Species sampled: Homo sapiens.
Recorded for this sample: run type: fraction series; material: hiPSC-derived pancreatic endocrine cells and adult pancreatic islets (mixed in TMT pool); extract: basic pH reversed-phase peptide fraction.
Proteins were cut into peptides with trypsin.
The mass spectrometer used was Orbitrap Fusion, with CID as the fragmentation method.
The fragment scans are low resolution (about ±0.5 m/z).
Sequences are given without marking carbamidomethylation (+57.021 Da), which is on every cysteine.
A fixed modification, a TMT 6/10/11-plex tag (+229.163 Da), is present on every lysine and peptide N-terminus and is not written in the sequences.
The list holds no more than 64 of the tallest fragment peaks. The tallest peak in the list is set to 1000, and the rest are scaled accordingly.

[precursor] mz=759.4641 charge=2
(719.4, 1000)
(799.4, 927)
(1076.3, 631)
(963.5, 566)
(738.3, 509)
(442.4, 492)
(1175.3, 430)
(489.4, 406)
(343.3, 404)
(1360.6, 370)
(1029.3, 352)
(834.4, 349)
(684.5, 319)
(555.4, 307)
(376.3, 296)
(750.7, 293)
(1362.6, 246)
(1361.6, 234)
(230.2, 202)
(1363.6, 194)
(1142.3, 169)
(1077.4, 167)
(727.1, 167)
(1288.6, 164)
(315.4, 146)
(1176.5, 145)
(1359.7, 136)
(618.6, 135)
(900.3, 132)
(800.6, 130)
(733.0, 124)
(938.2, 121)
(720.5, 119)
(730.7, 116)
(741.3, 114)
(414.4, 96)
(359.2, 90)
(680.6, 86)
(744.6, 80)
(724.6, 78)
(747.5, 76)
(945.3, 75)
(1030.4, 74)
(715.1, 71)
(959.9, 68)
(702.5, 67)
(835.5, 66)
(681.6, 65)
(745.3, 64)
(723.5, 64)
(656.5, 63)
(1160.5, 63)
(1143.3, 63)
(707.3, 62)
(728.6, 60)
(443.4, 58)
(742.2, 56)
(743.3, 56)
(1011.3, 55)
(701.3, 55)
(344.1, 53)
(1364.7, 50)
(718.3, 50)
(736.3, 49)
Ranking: {"LVIEDTELK": "99%"}
Modifications: only the fixed ones
Calculated monoisotopic mass: 1516.9118 Da
Bond coverage: 8 of 8
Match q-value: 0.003
Protein match: Adenylyl cyclase-associated protein 1 (CAP1, Q01518)
Protein positions: 340-348
Species: Homo sapiens
Neutral mass: 1516.914 Da
Termini: one end was not made by the enzyme
Order taken from the database: none
Marked peaks:
y1	376.3
y2	489.4
y3	618.6
y4	719.4
y5	834.4
y6	963.5
y7	1076.3
y8	1175.3
b1	343.3
b2	442.4
b3	555.4
b4	684.5
b5	799.4
b6	900.3
y1-NH3	359.2
y4-H2O	701.3
y4-NH3	702.5
a1	315.4
a2	414.4
a4	656.5
precursor-H2O^2	750.7
b2 M+1	443.4
y4 M+1	720.5
b5 M+1	800.6
y5 M+1	835.5
y7 M+1	1077.4
y8 M+1	1176.5